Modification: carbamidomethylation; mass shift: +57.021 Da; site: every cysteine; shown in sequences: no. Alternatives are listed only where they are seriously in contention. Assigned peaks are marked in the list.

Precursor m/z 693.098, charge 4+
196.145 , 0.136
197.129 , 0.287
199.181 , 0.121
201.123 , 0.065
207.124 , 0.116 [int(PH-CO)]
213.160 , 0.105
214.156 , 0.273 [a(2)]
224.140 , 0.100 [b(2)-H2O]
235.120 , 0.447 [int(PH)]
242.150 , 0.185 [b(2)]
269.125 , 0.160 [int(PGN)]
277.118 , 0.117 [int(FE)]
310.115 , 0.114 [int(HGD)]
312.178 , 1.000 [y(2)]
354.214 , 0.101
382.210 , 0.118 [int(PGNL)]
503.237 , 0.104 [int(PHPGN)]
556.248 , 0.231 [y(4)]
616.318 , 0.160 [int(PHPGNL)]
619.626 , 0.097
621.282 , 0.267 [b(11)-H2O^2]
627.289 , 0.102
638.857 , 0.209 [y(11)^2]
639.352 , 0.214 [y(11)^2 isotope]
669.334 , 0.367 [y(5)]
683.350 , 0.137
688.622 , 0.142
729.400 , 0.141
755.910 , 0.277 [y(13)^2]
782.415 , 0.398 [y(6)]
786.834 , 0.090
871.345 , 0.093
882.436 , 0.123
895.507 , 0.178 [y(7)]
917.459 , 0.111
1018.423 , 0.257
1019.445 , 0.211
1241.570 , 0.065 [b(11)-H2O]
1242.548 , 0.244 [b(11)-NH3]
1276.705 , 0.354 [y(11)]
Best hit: QLFEDGLFHGDPHPGNLLLLEDHR (90%)
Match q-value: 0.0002
Taxon: Myxococcus xanthus
Measured neutral mass: 2768.363 Da

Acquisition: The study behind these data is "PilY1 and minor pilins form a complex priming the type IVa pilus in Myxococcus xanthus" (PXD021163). Sample: Myxococcus xanthus DK 1622. Conditions of this sample: strain: DK1622 derivative. Digestion protease: trypsin. MS instrument: Q Exactive.